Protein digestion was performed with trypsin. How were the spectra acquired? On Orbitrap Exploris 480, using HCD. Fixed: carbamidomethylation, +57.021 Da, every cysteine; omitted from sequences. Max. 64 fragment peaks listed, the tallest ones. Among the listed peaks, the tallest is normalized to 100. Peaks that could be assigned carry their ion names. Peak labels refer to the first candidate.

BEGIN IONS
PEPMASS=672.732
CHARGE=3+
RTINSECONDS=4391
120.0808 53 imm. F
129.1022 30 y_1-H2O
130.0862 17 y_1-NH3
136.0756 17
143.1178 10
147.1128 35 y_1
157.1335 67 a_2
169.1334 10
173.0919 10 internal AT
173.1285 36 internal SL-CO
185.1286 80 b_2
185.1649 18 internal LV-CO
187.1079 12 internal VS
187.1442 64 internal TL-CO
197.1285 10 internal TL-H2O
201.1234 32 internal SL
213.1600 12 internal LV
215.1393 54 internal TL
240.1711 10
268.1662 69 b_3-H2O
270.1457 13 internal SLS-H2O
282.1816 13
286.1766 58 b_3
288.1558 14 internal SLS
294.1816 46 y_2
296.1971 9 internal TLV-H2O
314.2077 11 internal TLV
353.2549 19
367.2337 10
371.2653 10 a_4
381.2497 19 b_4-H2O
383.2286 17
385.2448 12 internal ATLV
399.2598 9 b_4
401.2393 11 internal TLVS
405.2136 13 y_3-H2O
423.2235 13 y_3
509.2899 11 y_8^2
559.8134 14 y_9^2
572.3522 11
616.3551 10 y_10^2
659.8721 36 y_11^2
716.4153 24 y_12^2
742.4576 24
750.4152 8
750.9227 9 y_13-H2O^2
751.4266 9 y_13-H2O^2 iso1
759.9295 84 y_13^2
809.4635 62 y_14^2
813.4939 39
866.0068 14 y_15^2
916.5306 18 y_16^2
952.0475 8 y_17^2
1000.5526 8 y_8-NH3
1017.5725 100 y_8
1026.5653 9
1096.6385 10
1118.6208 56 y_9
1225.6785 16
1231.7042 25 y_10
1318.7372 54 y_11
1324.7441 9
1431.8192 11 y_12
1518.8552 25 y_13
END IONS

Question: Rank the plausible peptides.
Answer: IATLVSLSLTPLRIDEFK
Estimated probability: 99%

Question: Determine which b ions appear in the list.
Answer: b2, b3 and b4.

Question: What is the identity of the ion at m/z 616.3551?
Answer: Assignment for m/z 616.3551: y_10^2, i.e. the last 10 residues (LTPLRIDEFK), charge 2+.